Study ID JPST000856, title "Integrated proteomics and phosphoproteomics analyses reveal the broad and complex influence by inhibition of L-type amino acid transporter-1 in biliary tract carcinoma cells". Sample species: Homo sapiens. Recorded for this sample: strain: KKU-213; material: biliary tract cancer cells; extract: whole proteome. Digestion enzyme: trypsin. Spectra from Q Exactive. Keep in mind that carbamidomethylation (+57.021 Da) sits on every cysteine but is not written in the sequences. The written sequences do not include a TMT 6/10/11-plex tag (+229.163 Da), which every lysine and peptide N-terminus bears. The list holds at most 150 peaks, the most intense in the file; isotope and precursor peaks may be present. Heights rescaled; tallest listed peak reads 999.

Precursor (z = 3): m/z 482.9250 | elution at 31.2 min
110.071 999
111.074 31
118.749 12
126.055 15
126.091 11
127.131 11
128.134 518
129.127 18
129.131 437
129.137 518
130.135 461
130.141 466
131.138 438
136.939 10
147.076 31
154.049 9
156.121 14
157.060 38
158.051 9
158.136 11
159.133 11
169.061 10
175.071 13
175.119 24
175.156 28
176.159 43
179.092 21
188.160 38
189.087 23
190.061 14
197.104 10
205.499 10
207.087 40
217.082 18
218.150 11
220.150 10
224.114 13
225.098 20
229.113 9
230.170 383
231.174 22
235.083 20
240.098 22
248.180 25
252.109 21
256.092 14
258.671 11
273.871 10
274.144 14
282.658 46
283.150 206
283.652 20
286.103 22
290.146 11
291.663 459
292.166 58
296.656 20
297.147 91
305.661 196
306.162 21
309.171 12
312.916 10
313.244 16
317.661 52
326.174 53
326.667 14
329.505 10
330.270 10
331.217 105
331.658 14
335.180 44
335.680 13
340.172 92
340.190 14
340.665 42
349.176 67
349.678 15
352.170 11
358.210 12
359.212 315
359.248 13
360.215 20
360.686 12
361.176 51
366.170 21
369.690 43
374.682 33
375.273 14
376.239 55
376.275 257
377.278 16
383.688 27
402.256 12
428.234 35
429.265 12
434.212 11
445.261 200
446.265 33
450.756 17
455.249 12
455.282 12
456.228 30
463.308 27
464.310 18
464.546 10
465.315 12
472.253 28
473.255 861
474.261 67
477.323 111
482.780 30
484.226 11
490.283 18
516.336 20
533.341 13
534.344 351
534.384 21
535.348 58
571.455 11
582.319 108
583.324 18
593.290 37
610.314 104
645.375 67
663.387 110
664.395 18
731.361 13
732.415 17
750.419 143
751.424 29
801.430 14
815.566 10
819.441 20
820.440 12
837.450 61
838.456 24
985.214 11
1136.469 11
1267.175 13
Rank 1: ENHSSEGTK
Reliability: 99%
Mods: only the fixed ones | Molecular formula: C54[13C]8H101N15[15N]2O22 | Calculated mass: 1445.7516 Da | Error: +1.1 ppm | Bonds covered: 8 of 8 | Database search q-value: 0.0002 | Organism: Homo sapiens | Neutral mass: 1445.753 Da | Stretches of unproven order: none
What each peak is: 110.071 is imm H | 111.074 is imm H 13C | 127.131 is tag reporter | 128.134 is tag reporter | 129.127 is tag reporter | 129.131 is tag reporter | 129.137 is tag reporter | 130.135 is tag reporter | 130.141 is tag reporter | 131.138 is tag reporter | 147.076 is internal SS-CO | 157.060 is internal SS-H2O | 175.071 is internal SS | 189.087 is internal SE-CO | 197.104 is internal HS-CO | 207.087 is internal HS-H2O | 217.082 is internal SE | 224.114 is internal NH-CO | 225.098 is internal HS | 230.170 is cleaved tag | 231.174 is cleaved tag 13C | 252.109 is internal NH | 258.671 is y3-H2O++ | 296.656 is b3-H2O++ | 297.147 is b3-NH3++ | 305.661 is b3++ | 306.162 is b3++ 13C | 331.217 is a1+ | 340.172 is b4-H2O++ | 340.665 is b4-NH3++ | 349.176 is b4++ | 349.678 is b4++ 13C | 359.212 is b1+ | 359.248 is y1-NH3+ | 360.215 is b1+ 13C | 376.275 is y1+ | 377.278 is y1+ 13C | 383.688 is b5-H2O++ | 445.261 is a2+ | 446.265 is a2+ 13C | 455.249 is b2-H2O+ | 456.228 is b2-NH3+ | 473.255 is b2+ | 474.261 is b2+ 13C | 477.323 is y2+ | 516.336 is y3-H2O+ | 534.344 is y3+ | 535.348 is y3+ 13C | 582.319 is a3+ | 583.324 is a3+ 13C | 593.290 is b3-NH3+ | 610.314 is b3+ | 645.375 is y4-H2O+ | 663.387 is y4+ | 664.395 is y4+ 13C | 732.415 is y5-H2O+ | 750.419 is y5+ | 751.424 is y5+ 13C | 819.441 is y6-H2O+ | 820.440 is y6-H2O+ 13C | 837.450 is y6+ | 838.456 is y6+ 13C